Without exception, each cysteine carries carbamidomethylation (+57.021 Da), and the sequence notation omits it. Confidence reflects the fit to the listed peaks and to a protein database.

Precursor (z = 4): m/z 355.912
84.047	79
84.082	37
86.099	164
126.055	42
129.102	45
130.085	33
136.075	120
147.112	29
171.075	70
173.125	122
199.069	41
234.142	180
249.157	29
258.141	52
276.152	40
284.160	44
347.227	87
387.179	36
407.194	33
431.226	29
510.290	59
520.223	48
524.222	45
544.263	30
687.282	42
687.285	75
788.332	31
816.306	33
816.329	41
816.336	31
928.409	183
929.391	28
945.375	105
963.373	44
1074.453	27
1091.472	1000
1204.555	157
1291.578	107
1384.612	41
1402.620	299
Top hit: ESIYDRHDEEK
Probability correct: 99%
Chemical formula: C59H89N17O24
Monoisotopic mass: 1419.6266 Da
Explained intensity: 53%
Bond coverage: 8 of 10
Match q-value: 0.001
Order taken from the database: R6-H7, D8-E9
Explained peaks:
1091.472: y8
928.409: y7
1204.555: y9
136.075: immonium Y
1291.578: y10
258.141: y2-H2O
520.223: y4
129.102: y1-H2O
524.222: internal-DRHD
199.069: b2-H2O
276.152: y2
84.082: immonium K-NH3
407.194: y6²⁺
130.085: y1-NH3
147.112: y1
1074.453: y8-NH3

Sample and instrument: enzyme=trypsin.